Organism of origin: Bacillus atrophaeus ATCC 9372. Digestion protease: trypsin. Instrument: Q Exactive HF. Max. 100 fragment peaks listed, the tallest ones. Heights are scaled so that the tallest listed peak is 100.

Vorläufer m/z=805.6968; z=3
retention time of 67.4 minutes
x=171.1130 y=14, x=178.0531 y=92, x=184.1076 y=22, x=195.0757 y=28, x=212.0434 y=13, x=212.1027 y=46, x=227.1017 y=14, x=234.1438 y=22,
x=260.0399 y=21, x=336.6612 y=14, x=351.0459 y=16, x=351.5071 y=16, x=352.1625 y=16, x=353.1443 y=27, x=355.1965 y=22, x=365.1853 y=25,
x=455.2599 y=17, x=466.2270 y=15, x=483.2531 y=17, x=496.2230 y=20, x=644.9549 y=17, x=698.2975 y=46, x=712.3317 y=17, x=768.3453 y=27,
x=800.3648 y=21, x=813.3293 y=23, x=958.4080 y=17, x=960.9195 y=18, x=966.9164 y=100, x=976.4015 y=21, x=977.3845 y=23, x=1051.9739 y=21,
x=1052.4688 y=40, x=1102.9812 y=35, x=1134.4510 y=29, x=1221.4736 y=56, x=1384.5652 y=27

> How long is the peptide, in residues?
Its length is 22 residues.

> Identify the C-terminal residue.
K, that is, lysine.

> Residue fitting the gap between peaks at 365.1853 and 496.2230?
Delta = 131.0377; match: methionine (M) (residue mass 131.0405).

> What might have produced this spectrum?
* NPTGLPEKGHYSSAYDMAMMSK (prob. 99%)

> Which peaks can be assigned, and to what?
966.9164 (y17++), 1221.4736 (y11), 212.1027 (b2), 698.2975 (y6), 1052.4688 (y19++ isotope), 1134.4510 (y10), 195.0757 (b2-NH3), 353.1443 (b4-NH3), 1384.5652 (y12), 365.1853 (y3), 813.3293 (y7), 234.1438 (y2), 184.1076 (a2), 355.1965 (int. PEK), 1051.9739 (y19++), 976.4015 (y8), 496.2230 (y4), 483.2531 (b5), 958.4080 (y17-NH3++), 455.2599 (a5), 352.1625 (b4-H2O), 466.2270 (b5-NH3), 171.1130 (int. GL), 227.1017 (int. PE)

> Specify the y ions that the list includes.
y2, y3, y4, y6, y7, y8, y10, y11, y12, y17 and y19.

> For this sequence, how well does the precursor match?
The m/z should be 805.6974 in theory, so the error is -0.8 ppm.